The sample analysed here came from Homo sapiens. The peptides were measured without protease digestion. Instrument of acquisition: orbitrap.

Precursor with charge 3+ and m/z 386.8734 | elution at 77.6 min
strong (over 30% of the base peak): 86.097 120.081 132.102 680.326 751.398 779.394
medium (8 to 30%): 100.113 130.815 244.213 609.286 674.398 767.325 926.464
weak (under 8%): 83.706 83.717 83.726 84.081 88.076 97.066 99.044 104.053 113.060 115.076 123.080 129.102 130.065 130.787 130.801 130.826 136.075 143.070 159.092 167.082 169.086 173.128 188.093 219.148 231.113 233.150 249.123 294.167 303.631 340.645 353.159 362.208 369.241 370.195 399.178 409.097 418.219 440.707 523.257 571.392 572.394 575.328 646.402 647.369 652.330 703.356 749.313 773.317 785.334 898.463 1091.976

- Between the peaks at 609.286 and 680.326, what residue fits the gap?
  A gap of 71.040 fits alanine (A), residue mass 71.037.

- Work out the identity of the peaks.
  132.10 y_1 +L, 233.15 y_2 +T, 294.17 b_2 +RH, 609.29 b_4 +WE, 680.33 b_5 +A, 779.39 b_6 +V, 926.46 b_7 +F, 362.21 y_3-H2O, 652.33 a_5, 751.40 a_6, 898.46 a_7, 231.11 int(FT-H2O), 249.12 int(FT), 86.10 immonium L/I, 120.08 immonium F, 159.09 immonium W

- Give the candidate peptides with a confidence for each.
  {"RHWEAVFTL": "99%"}

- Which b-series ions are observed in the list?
  b2, b4, b5, b6 and b7.

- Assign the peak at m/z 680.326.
  Ion: b_5. m/z: 680.326. Corresponds to the first 5 residues (RHWEA), charge 1+.

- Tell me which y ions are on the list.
  y1 and y2.